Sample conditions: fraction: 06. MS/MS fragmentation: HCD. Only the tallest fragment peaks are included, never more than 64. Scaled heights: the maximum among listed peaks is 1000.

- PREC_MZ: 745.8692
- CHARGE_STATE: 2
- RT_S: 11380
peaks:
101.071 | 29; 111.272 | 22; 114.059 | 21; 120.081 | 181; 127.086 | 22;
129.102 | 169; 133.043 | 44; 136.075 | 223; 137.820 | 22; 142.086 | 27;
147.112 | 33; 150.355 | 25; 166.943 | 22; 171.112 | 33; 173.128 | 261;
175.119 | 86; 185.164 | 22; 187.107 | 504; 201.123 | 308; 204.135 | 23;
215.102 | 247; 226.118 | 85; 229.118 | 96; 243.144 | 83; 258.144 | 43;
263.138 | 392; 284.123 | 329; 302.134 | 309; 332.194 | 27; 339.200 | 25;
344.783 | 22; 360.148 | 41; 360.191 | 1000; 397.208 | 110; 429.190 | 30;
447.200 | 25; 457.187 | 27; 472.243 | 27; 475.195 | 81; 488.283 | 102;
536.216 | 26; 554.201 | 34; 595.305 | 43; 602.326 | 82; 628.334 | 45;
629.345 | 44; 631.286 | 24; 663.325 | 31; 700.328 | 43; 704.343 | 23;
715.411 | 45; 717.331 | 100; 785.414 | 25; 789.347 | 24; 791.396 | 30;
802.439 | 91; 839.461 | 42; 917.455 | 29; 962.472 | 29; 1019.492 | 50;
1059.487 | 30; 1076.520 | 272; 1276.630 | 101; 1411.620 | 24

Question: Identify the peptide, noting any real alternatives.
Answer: DVSLGGC(+57.02)SLNKPPF
Probability correct: 0.99

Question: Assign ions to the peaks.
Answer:
360.191	y3
187.107	a2
263.138	y2
284.123	b3-18
302.134	b3
201.123	internal SL
1076.520	y10
173.128	internal SL-28
215.102	b2
120.081	Imm-F
397.208	b4-18
488.283	y4
1276.630	y12
802.439	y7
243.144	internal NK
602.326	y5
475.195	internal C(+57.02)SLN
1019.492	y9
715.411	y6
133.043	Imm-C(cam)
595.305	y11^2
258.144	internal SLG
171.112	internal LG
663.325	b13^2
1059.487	y10-17
962.472	y8
472.243	b5
785.414	y7-17

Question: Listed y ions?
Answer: y2, y3, y4, y5, y6, y7, y8, y9, y10, y11 and y12.

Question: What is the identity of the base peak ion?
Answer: The ion y3 accounts for m/z 360.191: the last 3 residues (PPF), charge 1+.